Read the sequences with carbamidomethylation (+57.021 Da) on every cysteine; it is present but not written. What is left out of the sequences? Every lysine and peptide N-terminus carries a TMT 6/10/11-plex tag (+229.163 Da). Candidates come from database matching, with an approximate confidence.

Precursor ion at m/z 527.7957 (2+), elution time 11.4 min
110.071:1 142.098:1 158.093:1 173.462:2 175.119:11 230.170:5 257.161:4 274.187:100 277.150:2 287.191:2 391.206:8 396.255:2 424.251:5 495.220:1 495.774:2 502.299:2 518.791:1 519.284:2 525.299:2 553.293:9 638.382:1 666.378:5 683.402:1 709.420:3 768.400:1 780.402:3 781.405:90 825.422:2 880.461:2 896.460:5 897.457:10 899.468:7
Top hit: GHELDVR [high, 99%]
Modified residues: only the fixed ones; Chemical formula: C42[13C]4H76N13[15N]O14; Calculated mass: 1053.5770 Da; Bonds covered: 6 of 6; From protein: Phospholipase A-2-activating protein (PLAA, Q9Y263); Position in protein: 16-22; Precursor neutral mass: 1053.577 Da; Order taken from the database: none
Assigned peaks: imm H (110.071); y_1-NH3 (158.093); y_1 (175.119); intact tag (230.170); y_2-NH3 (257.161); y_2 (274.187); b_1 (287.191); b_5++ (391.206); a_2 (396.255); b_2 (424.251); HELD internal (495.220); y_4 (502.299); prec-H2O++ (518.791); prec-NH3++ (519.284); a_3 (525.299); b_3 (553.293); a_4 (638.382); b_4 (666.378); y_6 (768.400); b_5 (781.405)

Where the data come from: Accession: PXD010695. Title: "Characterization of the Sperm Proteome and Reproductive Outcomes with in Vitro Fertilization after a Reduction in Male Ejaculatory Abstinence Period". The sample material stems from Homo sapiens. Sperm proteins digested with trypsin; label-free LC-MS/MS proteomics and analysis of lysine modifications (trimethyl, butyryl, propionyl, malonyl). Conditions of this sample: material: sperm from semen; clinical group: normal. Digestion: trypsin. For these measurements the instrument was Orbitrap Fusion and fragmentation was done by HCD.